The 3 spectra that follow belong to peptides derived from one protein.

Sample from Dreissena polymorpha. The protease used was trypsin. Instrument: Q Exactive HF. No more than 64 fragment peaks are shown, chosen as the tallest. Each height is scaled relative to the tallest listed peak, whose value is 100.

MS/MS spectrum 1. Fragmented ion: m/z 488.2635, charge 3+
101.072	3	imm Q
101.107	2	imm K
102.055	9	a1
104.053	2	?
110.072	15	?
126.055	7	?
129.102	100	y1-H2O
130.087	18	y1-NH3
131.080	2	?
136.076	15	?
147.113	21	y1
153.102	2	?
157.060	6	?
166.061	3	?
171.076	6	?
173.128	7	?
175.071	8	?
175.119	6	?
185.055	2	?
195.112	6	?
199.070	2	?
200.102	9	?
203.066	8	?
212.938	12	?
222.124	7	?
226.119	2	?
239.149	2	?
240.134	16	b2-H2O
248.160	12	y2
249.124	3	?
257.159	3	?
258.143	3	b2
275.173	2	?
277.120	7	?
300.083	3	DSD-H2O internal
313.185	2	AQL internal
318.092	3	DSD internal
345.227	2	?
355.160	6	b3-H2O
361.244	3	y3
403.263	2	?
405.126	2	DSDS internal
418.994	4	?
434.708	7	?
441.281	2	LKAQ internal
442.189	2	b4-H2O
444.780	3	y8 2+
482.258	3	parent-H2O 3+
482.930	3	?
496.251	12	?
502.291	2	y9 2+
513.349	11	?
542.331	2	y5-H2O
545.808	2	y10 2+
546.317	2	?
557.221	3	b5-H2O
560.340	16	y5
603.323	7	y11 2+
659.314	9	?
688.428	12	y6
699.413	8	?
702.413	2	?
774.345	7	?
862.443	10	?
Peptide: EKDSDSLKAQLTK [very strong, 99%]

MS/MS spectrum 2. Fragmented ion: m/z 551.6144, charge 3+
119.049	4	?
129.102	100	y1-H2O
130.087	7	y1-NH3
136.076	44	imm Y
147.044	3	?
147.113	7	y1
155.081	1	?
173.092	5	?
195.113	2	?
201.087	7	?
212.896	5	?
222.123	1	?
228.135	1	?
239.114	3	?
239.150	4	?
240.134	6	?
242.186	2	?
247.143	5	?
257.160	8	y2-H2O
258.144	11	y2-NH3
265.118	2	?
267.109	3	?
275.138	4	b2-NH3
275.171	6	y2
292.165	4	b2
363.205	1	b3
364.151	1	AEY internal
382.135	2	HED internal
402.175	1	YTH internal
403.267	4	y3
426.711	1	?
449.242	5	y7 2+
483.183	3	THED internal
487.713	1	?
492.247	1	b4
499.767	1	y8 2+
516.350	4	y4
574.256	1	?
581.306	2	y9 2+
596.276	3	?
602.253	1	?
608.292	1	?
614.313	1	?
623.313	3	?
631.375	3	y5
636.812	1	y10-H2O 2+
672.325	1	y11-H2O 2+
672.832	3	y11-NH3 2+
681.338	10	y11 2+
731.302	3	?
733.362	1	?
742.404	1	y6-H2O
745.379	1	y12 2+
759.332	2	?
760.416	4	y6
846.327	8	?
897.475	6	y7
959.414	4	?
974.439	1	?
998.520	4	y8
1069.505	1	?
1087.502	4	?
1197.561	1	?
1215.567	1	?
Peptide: YKAEYTHEDLKQK [very strong, 99%]

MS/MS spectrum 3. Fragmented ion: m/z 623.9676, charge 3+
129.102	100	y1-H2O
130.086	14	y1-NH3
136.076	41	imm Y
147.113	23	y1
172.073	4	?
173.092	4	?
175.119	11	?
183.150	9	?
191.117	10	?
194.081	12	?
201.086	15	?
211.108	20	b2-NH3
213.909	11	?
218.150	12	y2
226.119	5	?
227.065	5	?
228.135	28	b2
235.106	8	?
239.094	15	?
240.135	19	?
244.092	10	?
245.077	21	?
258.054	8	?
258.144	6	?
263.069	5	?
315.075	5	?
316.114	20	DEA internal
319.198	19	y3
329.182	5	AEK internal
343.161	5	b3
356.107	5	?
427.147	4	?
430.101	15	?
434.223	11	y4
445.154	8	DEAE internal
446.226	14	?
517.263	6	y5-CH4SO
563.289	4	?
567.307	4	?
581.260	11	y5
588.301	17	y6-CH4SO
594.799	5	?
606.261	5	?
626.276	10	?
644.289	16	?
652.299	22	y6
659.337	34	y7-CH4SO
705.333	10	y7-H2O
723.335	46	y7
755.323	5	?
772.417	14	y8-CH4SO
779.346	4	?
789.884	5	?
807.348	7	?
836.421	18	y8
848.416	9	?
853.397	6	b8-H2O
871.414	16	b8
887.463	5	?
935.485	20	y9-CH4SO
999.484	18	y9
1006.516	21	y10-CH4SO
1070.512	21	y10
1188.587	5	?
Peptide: VQDEAEKAYIAAM(+15.99)DTAK [very strong, 99%]

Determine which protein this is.
14-3-3 domain-containing protein (DPMN_189858, A0A9D4IB75).

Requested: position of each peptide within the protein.
EKDSDSLKAQLTK (75-87), YKAEYTHEDLKQK (135-147), VQDEAEKAYIAAMDTAK (148-164).

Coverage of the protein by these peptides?
In residues: 43 of 248, or 17%.